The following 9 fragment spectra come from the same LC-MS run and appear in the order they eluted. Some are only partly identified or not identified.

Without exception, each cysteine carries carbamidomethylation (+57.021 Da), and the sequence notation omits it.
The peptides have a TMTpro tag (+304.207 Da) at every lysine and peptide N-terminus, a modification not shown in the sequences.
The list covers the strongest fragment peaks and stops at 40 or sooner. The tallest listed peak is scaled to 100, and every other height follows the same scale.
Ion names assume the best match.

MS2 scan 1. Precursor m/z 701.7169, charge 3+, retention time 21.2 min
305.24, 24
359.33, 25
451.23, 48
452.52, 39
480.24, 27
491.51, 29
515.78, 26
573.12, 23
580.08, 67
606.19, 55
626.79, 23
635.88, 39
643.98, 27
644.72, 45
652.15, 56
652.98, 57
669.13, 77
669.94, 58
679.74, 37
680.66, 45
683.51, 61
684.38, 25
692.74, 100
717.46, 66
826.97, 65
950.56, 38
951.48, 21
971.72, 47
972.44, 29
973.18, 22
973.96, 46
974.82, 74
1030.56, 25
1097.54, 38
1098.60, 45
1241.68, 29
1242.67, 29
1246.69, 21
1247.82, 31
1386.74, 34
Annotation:
- 451.23: y1 +K
- 717.46: y3 +HE
- 359.33: y3^2
- 573.12: y7^2
- 606.19: b3 +TAT(+27.99)
- 480.24: b6^2 +PQQ
- 1030.56: b7 +A
- 515.78: b7^2
- 644.72: b9^2 +QE
- 1386.74: b10 +V
- 826.97: b12^2 +HE
- 580.08: b8^2 or y2
Best hit: TAT(+27.99)PQQAQEVHEK
Posterior probability: 0.45
Other possibilities: T(+27.99)ATPQQAQEVHEK (0.45)
From protein: Triosephosphate isomerase (Tpi1, P17751)
Location: 176-188
Measured neutral mass: 2102.129 Da

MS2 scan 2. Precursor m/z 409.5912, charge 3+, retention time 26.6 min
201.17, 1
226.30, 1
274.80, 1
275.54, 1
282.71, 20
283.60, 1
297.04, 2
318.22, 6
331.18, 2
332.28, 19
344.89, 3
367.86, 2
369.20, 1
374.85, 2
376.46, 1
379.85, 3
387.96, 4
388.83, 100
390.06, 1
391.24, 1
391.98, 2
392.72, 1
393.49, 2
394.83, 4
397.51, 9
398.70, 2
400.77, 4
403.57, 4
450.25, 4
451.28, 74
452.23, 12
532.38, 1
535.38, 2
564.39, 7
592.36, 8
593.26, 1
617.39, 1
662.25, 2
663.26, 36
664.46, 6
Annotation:
- 450.25: y3 +FQR
Best hit: FLVIFQR
Posterior probability: 0.25
Other possibilities: FLLFARR (0.15)
Measured neutral mass: 1225.752 Da

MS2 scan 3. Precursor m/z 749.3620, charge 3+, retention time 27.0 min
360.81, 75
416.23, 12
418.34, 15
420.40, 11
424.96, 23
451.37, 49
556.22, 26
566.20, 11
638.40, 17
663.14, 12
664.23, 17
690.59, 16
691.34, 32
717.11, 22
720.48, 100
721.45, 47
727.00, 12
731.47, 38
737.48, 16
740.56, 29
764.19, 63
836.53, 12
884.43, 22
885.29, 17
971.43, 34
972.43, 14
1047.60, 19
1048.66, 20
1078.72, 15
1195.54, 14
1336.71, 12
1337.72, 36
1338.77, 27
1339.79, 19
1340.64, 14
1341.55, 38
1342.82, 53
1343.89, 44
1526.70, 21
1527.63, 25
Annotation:
- 451.37: y1 +K
- 720.48: y4 +PGD
- 360.81: y4^2
- 424.96: y5^2 +Q
- 638.40: y10^2
- 884.43: b5
- 971.43: b6 +S
- 664.23: b10^2
- 1526.70: b12 +AQ
- 764.19: b12^2
- 972.43: b6 isotope
- 1527.63: b12 isotope
Best hit: EDGDYSPN(+0.98)GSAQPGDK
Posterior probability: 0.85
From protein: 2-oxoadipate dehydrogenase complex component E1 (Dhtkd1, A2ATU0)
Location: 310-325
Measured neutral mass: 2245.064 Da
Order not shown by the fragments: E1-Y5, P7-S10, P13-D15

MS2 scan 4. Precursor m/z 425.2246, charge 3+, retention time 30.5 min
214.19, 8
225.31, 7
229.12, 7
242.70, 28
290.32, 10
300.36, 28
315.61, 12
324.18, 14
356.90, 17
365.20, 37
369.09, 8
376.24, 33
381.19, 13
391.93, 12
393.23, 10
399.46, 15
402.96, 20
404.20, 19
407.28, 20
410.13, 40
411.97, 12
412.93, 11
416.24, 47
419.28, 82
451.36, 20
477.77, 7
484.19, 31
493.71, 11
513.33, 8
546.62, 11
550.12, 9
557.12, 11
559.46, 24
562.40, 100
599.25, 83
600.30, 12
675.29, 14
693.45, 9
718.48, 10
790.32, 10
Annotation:
- 214.19: y3^2 +HS(+27.99)R
- 484.19: y4 +G
- 242.70: y4^2
- 599.25: y5 +D
- 356.90: y6^2 +L
- 376.24: b1 +A
- 562.40: b2 +W
- 675.29: b3 +L
- 550.12: b7^2
- 410.13: y3-NH3
- 300.36: y5^2 or y7^3
- 419.28: precursor-H2O^3
- 600.30: y5 isotope
Best hit: AWLDGHS(+27.99)R
Posterior probability: 0.90
From protein: 3-hydroxyanthranilate 3,4-dioxygenase (Haao, Q78JT3)
Location: 185-192
Measured neutral mass: 1272.652 Da
Order not shown by the fragments: H6-S7

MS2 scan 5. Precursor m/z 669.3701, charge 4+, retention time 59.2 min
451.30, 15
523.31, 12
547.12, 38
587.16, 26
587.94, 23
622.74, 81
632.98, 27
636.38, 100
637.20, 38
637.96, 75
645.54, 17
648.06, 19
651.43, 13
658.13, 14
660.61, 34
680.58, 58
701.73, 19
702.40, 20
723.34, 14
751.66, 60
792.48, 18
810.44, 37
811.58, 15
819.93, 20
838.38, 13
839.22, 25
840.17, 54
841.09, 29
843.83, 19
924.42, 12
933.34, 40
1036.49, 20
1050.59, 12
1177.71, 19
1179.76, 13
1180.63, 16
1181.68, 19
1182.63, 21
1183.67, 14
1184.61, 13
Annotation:
- 701.73: y10^2
- 751.66: y11^2 +V
- 819.93: y12^2 +H
- 547.12: y12^3
- 933.34: y14^2 +PE
- 651.43: y15^3 +S
- 523.31: b2 +AF
- 723.34: b4 +LS
- 810.44: b5 +S
- 1036.49: b7 +PE
- 792.48: b5-H2O
- 636.38: y3 or b3
- 680.58: y16^3 or b16^3
- 811.58: b5 isotope
Best hit: AFLSSPEHVNRPINGN(+0.98)GKQ
Posterior probability: 0.70
Other possibilities: AFLSSPEHVNRPIN(+0.98)GNGKQ (0.15); AFLSSPEHVN(+0.98)RPINGNGKQ (0.05)
Measured neutral mass: 2673.451 Da

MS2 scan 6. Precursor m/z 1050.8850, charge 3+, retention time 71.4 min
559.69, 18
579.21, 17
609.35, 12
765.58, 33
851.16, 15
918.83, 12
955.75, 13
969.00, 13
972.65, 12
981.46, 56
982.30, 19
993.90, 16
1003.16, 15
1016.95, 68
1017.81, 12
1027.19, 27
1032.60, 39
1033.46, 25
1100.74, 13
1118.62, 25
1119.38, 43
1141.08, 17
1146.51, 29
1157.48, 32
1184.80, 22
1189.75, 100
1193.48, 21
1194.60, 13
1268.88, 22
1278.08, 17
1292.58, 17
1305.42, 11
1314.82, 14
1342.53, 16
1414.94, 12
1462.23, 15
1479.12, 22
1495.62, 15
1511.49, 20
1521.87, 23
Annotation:
- 765.58: y4
- 1521.87: y12
- 981.46: y16^2
- 1016.95: y17^2 +A
- 1157.48: y20^2 +PAI
- 1118.62: b8
- 1189.75: b9 +A
- 1414.94: b11 +PQ
- 972.65: y16-H2O^2
- 1184.80: b21-H2O^2
Best hit: DSTQTPAIAPQSQPAATDS(+27.99)SVSVQK
Posterior probability: 0.15
Other possibilities: DSTQTPAIAPQSQPAAT(+27.99)DSSVSVQK (0.10); DSTQTPAIAPQSQPAATDSS(+27.99)VSVQK (0.05); DSTQTPAIAPQS(+27.99)QPAATDSSVSVQK (0.05)
Measured neutral mass: 3149.633 Da

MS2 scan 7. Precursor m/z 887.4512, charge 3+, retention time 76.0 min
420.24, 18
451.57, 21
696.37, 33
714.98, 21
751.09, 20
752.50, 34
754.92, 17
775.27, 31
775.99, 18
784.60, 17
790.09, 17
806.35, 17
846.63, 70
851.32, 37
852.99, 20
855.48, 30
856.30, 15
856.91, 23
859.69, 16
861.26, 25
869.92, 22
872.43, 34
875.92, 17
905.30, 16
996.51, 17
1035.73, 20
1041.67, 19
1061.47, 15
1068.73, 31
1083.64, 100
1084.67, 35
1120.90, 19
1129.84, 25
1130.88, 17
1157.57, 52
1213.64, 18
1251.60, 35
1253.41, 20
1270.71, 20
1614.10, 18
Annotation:
- 451.57: y1 +K
- 1083.64: y6
- 752.50: y9^2 +PHW
- 1157.57: b9
- 696.37: b11^2 +PH
- 1041.67: b16^2
- 1084.67: y6 isotope
Best hit: NGNPNGEGLPHWPEYDQK
Posterior probability: 0.55
Measured neutral mass: 2659.332 Da

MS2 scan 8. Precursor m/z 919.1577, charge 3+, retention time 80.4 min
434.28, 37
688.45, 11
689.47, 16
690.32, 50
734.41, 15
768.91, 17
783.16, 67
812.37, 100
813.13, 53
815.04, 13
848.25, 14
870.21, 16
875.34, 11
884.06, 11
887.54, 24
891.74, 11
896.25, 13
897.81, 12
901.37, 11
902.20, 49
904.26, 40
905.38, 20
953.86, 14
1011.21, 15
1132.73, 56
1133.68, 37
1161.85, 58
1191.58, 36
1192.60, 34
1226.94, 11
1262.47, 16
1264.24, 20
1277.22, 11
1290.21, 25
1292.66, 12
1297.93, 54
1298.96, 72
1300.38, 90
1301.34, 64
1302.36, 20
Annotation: no ion series assigned
Best hit: no reliable match
Measured neutral mass: 2754.451 Da

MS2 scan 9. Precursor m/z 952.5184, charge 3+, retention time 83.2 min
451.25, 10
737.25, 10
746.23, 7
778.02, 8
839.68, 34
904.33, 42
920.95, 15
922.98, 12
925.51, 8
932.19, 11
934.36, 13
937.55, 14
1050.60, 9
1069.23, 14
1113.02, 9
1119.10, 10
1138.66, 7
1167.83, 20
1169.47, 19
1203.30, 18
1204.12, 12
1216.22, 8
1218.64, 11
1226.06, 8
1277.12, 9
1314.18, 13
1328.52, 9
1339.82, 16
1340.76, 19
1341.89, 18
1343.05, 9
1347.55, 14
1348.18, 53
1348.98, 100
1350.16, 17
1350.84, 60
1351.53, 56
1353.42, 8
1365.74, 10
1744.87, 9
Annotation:
- 451.25: y1 +K
- 1365.74: y10
- 839.68: y13^2 +GVR
- 904.33: y14^2 +E
- 1069.23: y17^2 +SQD
- 1169.47: y19^2 +TV
- 1226.06: y20^2 +I
- 1167.83: b19^2
- 1203.30: b20^2 +A
- 1218.64: b9-NH3
- 737.25: b11-H2O^2 or b11-NH3^2
Best hit: TITVSQDEGVRPS(+27.99)TTMQGLAK
Posterior probability: 0.15
Other possibilities: TITVSQDEGVRPSTT(+27.99)MQGLAK (0.10); TITVSQDEGVRPST(+27.99)TMQGLAK (0.10)
Measured neutral mass: 2854.533 Da

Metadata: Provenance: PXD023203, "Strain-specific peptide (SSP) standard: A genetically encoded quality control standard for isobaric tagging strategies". Taxon: Mus musculus. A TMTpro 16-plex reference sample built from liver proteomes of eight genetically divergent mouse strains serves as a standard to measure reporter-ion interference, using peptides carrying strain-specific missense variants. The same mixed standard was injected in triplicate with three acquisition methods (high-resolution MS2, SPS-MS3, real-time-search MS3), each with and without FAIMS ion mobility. Sample conditions: material: liver; mixed channels: liver from 8 mouse strains (129S1/SvImJ, A/J, C57BL/6J, CAST/EiJ, NOD/ShiLtJ, NZO/HlLtJ, PWK/PhJ, WSB/EiJ). Cleavage enzyme: trypsin. MS2 spectra: CID, acquired on Orbitrap Eclipse. The fragment scans are low resolution (about ±0.5 m/z).